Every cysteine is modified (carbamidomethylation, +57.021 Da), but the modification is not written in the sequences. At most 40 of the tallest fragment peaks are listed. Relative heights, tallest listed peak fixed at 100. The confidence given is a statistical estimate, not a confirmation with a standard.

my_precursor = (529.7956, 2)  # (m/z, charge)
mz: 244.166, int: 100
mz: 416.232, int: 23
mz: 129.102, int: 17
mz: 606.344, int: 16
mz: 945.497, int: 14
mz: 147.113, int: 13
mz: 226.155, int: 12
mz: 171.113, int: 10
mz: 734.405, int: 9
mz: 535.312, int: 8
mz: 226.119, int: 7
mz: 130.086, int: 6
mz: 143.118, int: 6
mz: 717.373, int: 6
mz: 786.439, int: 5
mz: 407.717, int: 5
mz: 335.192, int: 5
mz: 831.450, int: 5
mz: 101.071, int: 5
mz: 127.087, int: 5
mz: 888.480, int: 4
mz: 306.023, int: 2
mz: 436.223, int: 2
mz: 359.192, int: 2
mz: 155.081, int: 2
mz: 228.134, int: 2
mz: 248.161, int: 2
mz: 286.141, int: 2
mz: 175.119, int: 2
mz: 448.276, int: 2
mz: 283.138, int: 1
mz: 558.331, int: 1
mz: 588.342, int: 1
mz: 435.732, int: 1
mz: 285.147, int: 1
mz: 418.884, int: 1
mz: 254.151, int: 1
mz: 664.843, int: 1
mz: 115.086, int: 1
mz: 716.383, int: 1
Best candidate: LGGPQASLSTK
Estimated confidence: 99%
Monoisotopic mass: 1057.5768 Da
Precursor mass error: -0.1 ppm
Bond coverage: 10 of 10
From protein: Peroxisomal 2,4-dienoyl-CoA reductase [(3E)-enoyl-CoA-producing] (DECR2, Q9NUI1)
Protein's organism: Homo sapiens
Residues whose order the peaks leave open: none
Fragment ions:
  147.113 y1
  248.161 y2
  335.192 y3
  448.276 y4
  535.312 y5
  606.344 y6
  734.405 y7
  831.450 y8
  416.232 y8^2+
  888.480 y9
  945.497 y10
  171.113 b2
  228.134 b3
  129.102 y1-H2O
  130.086 y1-NH3
  717.373 y7-NH3
  359.192 y7-NH3^2+
  407.717 y8-NH3^2+
  436.223 b5-NH3
  143.118 a2
  127.087 internal-GP-CO
  155.081 internal-GP
  226.119 internal-PQ
  283.138 internal-GPQ
  101.071 immonium Q

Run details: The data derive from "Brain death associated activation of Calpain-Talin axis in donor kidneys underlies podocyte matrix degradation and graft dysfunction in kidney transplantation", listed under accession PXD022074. In terms of species, the sample is from Homo sapiens. Sample conditions: run type: fraction series; material: kidney cortex biopsy, pooled; fraction: gel slice 17. Proteins were cut into peptides with trypsin. MS instrument: Q Exactive HF.